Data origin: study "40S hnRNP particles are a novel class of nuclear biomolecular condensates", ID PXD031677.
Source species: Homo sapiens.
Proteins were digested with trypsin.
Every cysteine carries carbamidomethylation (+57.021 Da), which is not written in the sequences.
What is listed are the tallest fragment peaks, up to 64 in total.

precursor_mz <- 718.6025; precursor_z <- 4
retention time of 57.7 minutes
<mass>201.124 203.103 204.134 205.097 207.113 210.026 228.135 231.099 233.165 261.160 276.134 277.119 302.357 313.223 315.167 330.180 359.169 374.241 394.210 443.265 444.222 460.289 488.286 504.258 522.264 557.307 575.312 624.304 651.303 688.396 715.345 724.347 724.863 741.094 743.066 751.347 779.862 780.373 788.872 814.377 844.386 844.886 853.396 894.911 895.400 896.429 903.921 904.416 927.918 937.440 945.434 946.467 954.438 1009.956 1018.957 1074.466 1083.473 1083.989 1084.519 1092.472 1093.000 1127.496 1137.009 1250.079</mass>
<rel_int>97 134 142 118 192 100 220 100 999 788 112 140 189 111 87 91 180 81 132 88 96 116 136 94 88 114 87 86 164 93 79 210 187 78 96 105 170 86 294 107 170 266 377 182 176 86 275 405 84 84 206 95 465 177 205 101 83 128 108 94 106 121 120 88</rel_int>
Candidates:
1) LFIGGLSFETTEESLRNYYEQW[Trp->Kynurenin]GK, 90%
Chemical formula: C131H191N31O42 | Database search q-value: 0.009 | Measured neutral mass: 2870.381 Da
Fragment matches:
- internal LS, 201.124
- internal TT, 203.103
- y2, 204.134
- internal IGG, 228.135
- internal ET, 231.099
- a2, 233.165
- b2, 261.160
- internal FE, 277.119
- internal GGLS, 315.167
- b3, 374.241
- y3, 394.210
- a5, 460.289
- b5, 488.286
- y4-H2O, 504.258
- y4, 522.264
- y9++, 624.304
- y5, 651.303
- b7, 688.396
- y11-H2O++, 715.345
- y11++, 724.347
- y12-H2O++, 779.862
- y12-NH3++, 780.373
- y12++, 788.872
- y6, 814.377
- y13-H2O++, 844.386
- y13-NH3++, 844.886
- y13++, 853.396
- y14-H2O++, 894.911
- y14-NH3++, 895.400
- y14++, 903.921
- y14++ iso1, 904.416
- y15-H2O++, 945.434
- y15++, 954.438
- y16-H2O++, 1009.956
- y16++, 1018.957
- y8-NH3, 1074.466
- y17-H2O++, 1083.473
- y17-NH3++, 1083.989
- y18-NH3++, 1127.496